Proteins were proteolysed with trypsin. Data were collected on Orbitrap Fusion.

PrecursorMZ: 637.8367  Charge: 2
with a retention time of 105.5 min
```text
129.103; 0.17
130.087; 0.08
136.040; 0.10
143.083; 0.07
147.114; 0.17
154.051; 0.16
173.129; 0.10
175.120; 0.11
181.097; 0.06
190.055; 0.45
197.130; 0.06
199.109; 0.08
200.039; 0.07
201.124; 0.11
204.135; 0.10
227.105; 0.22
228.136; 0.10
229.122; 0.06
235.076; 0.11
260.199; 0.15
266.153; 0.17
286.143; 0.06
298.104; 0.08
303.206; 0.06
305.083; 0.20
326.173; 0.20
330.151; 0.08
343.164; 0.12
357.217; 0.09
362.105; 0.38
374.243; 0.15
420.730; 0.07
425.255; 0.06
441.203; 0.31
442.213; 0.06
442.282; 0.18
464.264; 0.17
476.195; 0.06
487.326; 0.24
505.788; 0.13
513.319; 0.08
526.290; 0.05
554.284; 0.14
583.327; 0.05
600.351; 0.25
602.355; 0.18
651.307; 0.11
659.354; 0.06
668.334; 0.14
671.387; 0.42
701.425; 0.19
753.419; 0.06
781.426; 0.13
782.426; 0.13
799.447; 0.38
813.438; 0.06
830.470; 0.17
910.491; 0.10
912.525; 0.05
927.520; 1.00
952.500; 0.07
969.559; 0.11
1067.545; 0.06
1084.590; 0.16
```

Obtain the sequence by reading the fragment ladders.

Given a precursor m/z of 637.8367 and a charge of 2+, the neutral mass equals 1273.659 Da.

y ions in order from the C-terminus, measured from water plus a proton (19.018):
y1 147.114: +128.096 = K
y2 260.199: +113.085 = L/I
y3 374.243: +114.044 = N
y4 487.326: +113.083 = L/I
y5 602.355: +115.029 = D
y6 701.425: +99.070 = V
y7 830.470: +129.045 = E
y8 927.520: +97.050 = P
From the final y ion to the whole peptide (MH+): 347.15 = a gap, left open

What the steps support is [347.15]PEVDLNLK; they leave the rest open. Each L may be isoleucine.

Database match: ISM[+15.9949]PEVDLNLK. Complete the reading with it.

The gap of 347.15 is ISM[+15.9949], calculated 347.151.
Its calculated mass is 1273.659 Da, and the precursor gives 1273.659.

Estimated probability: 95%
Interpreted peaks: y1 (147.114); y2 (260.199); y3 (374.243); y4 (487.326); y5 (602.355); y6 (701.425); y7 (830.470); y8 (927.520); y8++ (464.264); b2 (201.124); y1-H2O (129.103); y1-NH3 (130.087); y3-NH3 (357.217); y7-NH3 (813.438); y8-NH3 (910.491); b3-H2O (330.151); a2 (173.129); int. PEV (326.173); int. DLN (343.164); int. PEVD (441.203); int. PEVDL (554.284); int. PEVDLN (668.334)